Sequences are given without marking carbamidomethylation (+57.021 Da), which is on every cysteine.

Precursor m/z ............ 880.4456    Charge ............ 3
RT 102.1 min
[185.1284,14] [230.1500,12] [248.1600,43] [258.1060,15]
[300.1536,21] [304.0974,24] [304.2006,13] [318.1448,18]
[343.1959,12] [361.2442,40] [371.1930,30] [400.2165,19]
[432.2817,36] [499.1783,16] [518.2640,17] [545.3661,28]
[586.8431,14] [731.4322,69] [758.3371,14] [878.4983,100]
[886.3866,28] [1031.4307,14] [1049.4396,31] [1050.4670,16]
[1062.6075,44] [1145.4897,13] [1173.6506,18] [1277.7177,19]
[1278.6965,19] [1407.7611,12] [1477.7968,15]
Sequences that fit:
1. AGLEQGSDAGYLAESQK(+56.03)FGELALTK	probable
Modifications: propionylation on K17
Formula: C116H183N29O41
Calculated mass: 2638.3126 Da
Precursor mass error: +0.9 ppm
Bond coverage: 13 of 24
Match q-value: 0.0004
Protein's organism: Mus musculus
Precursor neutral mass: 2638.315 Da
Residues whose order the peaks leave open: A1-E4, Q5-D8, A9-G10, A13-E14, S15-Q16, G19-E20, T24-K25
Labelled peaks: 185.13 int LA, 230.15 y2-H2O, 248.16 y2, 258.11 int EQ, 300.15 int GLE, 343.20 a4, 361.24 y3, 371.19 b4, 400.22 int SQK(+56.03), 432.28 y4, 518.26 int K(+56.03)FGE, 545.37 y5, 586.84 y10-H2O²⁺, 731.43 y7, 758.34 b8, 878.50 y8, 886.39 b10, 1031.43 b11-H2O, 1049.44 b11, 1062.61 y9, 1145.49 b12-NH3, 1173.65 y10-NH3, 1277.72 y11, 1477.80 y13

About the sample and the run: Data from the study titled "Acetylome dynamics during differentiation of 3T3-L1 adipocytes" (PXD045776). Taxonomy: Mus musculus. Recorded for this sample: strain: 3T3-L1; material: differentiating adipocyte cells; extract: acetyl-lysine peptide immunoaffinity enrichment. Enzymatic digestion was performed using trypsin. Instrument: Q Exactive HF.